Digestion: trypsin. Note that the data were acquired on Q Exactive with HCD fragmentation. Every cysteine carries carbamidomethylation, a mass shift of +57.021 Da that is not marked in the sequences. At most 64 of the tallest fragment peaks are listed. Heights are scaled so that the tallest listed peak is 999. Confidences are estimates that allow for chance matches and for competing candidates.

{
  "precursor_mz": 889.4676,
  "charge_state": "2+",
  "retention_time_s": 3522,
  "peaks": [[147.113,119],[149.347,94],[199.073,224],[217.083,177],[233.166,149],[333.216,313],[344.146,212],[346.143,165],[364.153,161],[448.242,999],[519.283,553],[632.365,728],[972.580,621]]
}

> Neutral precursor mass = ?
In daltons, 1776.921, from (m/z − 1.00728) × 2.

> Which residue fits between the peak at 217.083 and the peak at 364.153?
The separation is 147.070, consistent with phenylalanine (F) at residue mass 147.068.

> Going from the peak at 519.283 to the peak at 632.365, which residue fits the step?
A residue mass of 113.084, that of leucine or isoleucine (L/I), matches the observed gap of 113.082.

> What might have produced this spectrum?
#1 ESFLDDVNLILAN(+0.98)SVK (confidence 0.98)

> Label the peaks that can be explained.
y1 +K (147.113); y3 +SV (333.216); y4 +N(+0.98) (448.242); y5 +A (519.283); y6 +L (632.365); y9 +NLI (972.580); b2 +ES (217.083); b3 +F (364.153); b2-18 (199.073); b3-18 (346.143); internal LDD (344.146)

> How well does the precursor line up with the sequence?
Using the theoretical m/z of 889.4645, one obtains an error of +3.4 ppm.

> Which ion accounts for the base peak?
That peak, m/z 448.242, is y4: the last 4 residues (NSVK), charge 1+.